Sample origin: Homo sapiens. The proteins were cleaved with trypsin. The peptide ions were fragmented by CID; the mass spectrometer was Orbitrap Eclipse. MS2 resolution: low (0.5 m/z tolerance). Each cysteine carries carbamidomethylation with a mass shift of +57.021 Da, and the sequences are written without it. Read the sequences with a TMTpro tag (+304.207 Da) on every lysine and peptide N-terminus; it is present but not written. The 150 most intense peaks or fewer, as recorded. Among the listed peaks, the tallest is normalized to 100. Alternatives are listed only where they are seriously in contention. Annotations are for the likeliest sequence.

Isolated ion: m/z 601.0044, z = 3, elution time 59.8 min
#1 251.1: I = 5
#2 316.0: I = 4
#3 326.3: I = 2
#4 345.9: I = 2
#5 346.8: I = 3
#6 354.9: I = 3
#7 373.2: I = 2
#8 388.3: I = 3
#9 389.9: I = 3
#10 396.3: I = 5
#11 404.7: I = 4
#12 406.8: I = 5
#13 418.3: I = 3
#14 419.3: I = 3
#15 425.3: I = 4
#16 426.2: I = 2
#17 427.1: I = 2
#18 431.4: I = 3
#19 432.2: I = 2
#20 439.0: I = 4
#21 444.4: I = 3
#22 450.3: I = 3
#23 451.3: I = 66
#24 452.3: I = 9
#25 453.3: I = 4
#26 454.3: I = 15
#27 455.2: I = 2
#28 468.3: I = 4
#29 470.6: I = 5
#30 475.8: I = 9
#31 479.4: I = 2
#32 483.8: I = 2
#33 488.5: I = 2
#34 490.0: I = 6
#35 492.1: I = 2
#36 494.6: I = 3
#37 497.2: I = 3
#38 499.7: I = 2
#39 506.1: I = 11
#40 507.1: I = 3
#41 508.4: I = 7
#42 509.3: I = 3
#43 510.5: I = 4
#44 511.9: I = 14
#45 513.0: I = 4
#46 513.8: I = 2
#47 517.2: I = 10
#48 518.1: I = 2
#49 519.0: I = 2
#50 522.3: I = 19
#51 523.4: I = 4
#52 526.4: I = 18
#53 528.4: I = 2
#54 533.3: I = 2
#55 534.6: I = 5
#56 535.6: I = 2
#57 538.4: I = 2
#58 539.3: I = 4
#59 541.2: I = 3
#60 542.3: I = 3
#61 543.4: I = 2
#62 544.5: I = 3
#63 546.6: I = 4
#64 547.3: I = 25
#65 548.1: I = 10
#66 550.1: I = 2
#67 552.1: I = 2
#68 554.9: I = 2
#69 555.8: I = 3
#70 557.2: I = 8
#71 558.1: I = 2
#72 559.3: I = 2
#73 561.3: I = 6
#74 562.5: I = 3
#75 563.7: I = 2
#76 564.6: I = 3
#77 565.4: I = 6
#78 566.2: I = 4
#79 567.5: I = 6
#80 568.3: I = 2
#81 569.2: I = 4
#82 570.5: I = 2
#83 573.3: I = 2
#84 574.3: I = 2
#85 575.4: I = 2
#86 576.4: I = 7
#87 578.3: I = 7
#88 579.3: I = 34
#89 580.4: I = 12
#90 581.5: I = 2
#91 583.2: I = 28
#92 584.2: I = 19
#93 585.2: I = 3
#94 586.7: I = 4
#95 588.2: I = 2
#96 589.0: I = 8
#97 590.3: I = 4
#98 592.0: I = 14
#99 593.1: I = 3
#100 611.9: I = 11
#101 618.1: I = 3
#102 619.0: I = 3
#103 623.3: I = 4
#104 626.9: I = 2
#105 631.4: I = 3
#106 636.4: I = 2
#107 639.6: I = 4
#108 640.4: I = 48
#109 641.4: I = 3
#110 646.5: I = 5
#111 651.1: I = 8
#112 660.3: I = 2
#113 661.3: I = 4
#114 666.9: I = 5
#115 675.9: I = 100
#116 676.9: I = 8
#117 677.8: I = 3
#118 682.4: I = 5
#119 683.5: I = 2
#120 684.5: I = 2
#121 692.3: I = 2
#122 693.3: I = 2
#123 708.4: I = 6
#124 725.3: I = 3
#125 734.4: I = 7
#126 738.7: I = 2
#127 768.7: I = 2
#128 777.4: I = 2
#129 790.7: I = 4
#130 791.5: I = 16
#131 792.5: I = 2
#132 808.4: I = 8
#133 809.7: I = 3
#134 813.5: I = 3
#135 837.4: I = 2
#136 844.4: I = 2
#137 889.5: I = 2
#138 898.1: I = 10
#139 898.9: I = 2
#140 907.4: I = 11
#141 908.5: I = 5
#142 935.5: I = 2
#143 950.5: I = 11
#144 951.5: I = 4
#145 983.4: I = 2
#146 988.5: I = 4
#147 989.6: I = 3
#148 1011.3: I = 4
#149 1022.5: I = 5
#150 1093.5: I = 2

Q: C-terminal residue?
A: Lysine, K.

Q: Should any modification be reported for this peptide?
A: Negative.

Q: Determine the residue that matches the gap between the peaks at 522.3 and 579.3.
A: The match is glycine (G): gap 57.0, residue mass 57.0.

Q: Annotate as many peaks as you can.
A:
ion	m/z
y1	451.3
y2	522.3
y3	579.3
y4	708.4
b1	418.3
b4	661.3
b5	808.4
b6	907.4
b6++	454.3
b7	1022.5
b7++	511.9
b8	1093.5
b8++	547.3
b9++	611.9
b10++	640.4
b11++	675.9
y1 M+1	452.3
y2 M+1	523.4
y3 M+1	580.4
b6 M+1	908.5

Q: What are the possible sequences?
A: IGGEFVDAEGAK, probability 0.99